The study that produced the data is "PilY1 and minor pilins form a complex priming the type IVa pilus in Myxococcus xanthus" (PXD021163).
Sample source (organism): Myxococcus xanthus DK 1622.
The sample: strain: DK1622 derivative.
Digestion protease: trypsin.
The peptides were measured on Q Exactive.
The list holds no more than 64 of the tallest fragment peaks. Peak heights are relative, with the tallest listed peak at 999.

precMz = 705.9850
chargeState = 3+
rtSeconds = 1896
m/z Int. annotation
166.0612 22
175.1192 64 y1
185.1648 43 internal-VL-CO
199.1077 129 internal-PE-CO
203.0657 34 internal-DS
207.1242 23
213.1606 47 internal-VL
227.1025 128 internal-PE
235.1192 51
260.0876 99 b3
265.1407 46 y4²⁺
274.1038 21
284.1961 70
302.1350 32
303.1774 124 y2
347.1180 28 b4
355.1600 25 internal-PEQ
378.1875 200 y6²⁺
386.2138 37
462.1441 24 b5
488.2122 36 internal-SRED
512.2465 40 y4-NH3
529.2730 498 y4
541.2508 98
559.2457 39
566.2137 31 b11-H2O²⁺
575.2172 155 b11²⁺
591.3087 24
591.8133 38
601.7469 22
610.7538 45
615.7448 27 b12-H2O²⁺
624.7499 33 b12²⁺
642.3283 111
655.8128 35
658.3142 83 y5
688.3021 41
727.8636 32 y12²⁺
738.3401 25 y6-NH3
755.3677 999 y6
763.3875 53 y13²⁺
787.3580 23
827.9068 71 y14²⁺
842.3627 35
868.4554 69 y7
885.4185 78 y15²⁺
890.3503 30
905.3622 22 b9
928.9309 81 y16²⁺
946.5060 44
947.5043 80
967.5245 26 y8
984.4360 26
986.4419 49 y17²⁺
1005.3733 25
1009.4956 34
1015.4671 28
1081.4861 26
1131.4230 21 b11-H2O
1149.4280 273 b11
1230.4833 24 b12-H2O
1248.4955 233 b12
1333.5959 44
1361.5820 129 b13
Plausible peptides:
  SGDSDEASREDVLPEPEQR - secure, 99%
Mods: none
Formula: C84H134N26O38
Calculated mass: 2114.9352 Da
Precursor mass error: -1.0 ppm
Explained intensity: 79%
Bonds covered: 14 of 18
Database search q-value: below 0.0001
Protein's organism: Myxococcus xanthus
Observed mass: 2114.933 Da